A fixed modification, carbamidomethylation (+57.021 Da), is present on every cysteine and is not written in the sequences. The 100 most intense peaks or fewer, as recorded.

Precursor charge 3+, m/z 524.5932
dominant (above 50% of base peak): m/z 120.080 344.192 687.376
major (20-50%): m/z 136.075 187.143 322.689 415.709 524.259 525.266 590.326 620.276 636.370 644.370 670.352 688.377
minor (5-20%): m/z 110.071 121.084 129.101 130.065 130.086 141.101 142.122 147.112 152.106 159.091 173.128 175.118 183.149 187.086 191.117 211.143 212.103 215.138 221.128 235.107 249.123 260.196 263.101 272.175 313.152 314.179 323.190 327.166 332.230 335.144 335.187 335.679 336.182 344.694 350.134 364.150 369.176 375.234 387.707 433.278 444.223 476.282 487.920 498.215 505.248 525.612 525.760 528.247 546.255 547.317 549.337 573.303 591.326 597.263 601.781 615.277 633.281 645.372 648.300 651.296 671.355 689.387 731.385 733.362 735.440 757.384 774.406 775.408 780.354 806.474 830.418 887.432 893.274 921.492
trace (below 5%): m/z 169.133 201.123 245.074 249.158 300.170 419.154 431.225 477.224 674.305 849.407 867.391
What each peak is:
147.112	y(1) +K
375.234	y(3) +GK(carb)
476.282	y(4) +T
590.326	y(5) +N
687.376	y(6) +P
344.192	y(6) 2+
774.406	y(7) +S
387.707	y(7) 2+
215.138	b(2) +LT
651.296	b(6)
129.101	y(1)-H2O
130.086	y(1)-NH3
573.303	y(5)-NH3
670.352	y(6)-NH3
335.187	y(6)-H2O 2+
335.679	y(6)-NH3 2+
757.384	y(7)-NH3
546.255	b(5)-H2O
633.281	b(6)-H2O
780.354	b(7)-H2O
867.391	b(8)-H2O
187.143	a(2)
313.152	int(PNT)
350.134	int(FDS)
364.150	int(TFD)
120.080	imm F
121.084	imm F iso1
336.182	y(6)-NH3 2+ iso1
344.694	y(6) 2+ iso1
591.326	y(5) iso1
671.355	y(6)-NH3 iso1
688.377	y(6) iso1
689.387	y(6) iso2
775.408	y(7) iso1
Possible identities:
  LTFDSSFSPNTGK(carb)K | probable
Mods: carbamylation on K13
Bonds covered: 8 of 13
Organism: Homo sapiens
Residues whose order the peaks leave open: L1-T2, F3-S6, G12-K13

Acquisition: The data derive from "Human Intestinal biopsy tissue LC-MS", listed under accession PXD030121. Sample: Homo sapiens. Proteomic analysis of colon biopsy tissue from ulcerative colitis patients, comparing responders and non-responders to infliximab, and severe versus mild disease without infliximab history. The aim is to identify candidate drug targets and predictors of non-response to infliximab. Conditions of this sample: material: colon biopsy tissue; clinical group: severe ulcerative colitis; treatment: none (no infliximab history). Protease for the digest: trypsin. Run on Orbitrap Exploris 480, fragmented with HCD.